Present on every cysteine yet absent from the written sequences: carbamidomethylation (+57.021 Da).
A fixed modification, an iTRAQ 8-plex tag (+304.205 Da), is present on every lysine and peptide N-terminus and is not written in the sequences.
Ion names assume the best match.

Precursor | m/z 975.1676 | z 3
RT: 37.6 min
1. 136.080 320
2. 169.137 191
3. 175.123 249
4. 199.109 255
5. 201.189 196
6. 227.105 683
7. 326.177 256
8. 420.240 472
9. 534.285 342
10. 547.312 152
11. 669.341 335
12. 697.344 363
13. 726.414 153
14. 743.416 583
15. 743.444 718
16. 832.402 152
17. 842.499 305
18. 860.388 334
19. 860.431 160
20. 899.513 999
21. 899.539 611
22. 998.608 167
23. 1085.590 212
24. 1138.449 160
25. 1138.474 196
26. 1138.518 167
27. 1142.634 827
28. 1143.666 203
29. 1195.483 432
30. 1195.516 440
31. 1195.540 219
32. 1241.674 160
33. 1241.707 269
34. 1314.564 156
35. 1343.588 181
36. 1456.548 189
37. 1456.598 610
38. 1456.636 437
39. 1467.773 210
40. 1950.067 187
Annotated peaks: {"420.240": "b1", "534.285": "b2", "547.312": "y5", "669.341": "a3", "697.344": "b3", "726.414": "y7-NH3", "743.444": "y7", "842.499": "y8", "899.539": "y9", "998.608": "y10", "1138.518": "b6", "1142.634": "y12", "1195.516": "b7", "1241.707": "y13", "1456.636": "b9"}
Best match: DNYYDYGFNPEVGSVGVPVASTIR [almost certain]
Mods: only the fixed ones; Elemental formula: C125[13C]7H195N32[15N]O42; Stretches of unproven order: Y4-Y6, F8-N9, P10-E11, G13-S14, P18-V19, A20-R24

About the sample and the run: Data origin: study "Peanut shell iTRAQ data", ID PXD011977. The sample was taken from Arachis hypogaea. Proteolysis was carried out with trypsin. Instrument = TripleTOF 5600.